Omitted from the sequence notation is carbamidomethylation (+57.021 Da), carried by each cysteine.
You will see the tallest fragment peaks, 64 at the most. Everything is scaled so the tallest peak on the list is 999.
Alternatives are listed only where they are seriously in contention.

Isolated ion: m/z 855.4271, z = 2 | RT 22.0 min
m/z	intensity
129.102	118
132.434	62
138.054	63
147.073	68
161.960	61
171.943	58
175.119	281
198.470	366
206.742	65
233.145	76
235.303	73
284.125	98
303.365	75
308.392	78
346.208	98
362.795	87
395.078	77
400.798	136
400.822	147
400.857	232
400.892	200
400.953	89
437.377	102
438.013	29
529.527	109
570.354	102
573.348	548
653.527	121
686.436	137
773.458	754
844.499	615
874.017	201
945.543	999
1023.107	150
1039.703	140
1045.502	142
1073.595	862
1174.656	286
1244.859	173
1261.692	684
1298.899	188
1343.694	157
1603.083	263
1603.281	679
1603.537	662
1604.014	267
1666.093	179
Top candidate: ATEM(ox)STQTASLAAQKR (prob. 0.99)
Elemental formula: C68H120N22O27S
Precursor mass error: -1.0 ppm
Share of listed intensity explained: 47%
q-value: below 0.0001
Peak labels: y1 = 175.119, b3-H2O = 284.125, y5 = 573.348, y6 = 686.436, y7 = 773.458, y8 = 844.499, y9 = 945.543, y10 = 1073.595, y11 = 1174.656, y12 = 1261.692

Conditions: The sample originates from Schistosoma mansoni. For digestion, trypsin was used. Acquisition was done on Q Exactive HF.